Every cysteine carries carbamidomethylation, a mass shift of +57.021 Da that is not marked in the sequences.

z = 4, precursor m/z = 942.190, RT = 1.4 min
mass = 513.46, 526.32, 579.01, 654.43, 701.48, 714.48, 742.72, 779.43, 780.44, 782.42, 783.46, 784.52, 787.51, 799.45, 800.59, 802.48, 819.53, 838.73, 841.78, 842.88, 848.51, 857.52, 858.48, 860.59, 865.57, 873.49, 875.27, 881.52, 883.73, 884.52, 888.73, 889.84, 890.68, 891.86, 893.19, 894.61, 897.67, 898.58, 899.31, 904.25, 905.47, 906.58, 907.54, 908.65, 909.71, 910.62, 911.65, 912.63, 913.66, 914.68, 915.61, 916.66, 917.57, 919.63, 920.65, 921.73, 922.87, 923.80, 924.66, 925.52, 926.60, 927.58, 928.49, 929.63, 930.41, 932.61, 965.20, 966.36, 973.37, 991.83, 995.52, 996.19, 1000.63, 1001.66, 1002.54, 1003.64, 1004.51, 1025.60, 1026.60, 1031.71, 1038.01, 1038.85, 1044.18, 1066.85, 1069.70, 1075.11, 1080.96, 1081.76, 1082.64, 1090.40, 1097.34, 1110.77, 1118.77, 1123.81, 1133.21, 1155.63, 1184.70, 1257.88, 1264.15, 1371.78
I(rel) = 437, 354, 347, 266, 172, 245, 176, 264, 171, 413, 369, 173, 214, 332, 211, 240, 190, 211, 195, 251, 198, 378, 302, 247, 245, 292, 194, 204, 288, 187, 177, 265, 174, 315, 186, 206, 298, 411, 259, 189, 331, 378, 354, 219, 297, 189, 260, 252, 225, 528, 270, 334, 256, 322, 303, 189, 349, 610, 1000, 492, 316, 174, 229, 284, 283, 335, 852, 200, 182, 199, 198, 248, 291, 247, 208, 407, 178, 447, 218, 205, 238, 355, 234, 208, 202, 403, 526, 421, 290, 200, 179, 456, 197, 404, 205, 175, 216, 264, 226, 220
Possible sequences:
#1 ADPLEQGAGDQGLM[Oxidation]FGYATNETDVLMPAPITYAHR (fairly confident)
Elemental formula: C164H249N43O55S2
Peak annotations: 513.46 (y9 2+), 526.32 (b5), 579.01 (y10 2+), 654.43 (b6), 782.42 (b8), 857.52 (y7), 919.63 (b18 2+), 928.49 (y8), 965.20 (y17 2+), 1000.63 (y18 2+), 1025.60 (y9), 1026.60 (y9 iso1), 1080.96 (y30 3+), 1110.77 (y20 2+), 1257.88 (y22 2+)

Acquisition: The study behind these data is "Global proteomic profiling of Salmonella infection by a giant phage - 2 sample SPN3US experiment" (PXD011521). Cleavage enzyme: trypsin. The instrument was LTQ Orbitrap Velos. Low-resolution MS/MS; allow 0.5 m/z on fragment masses.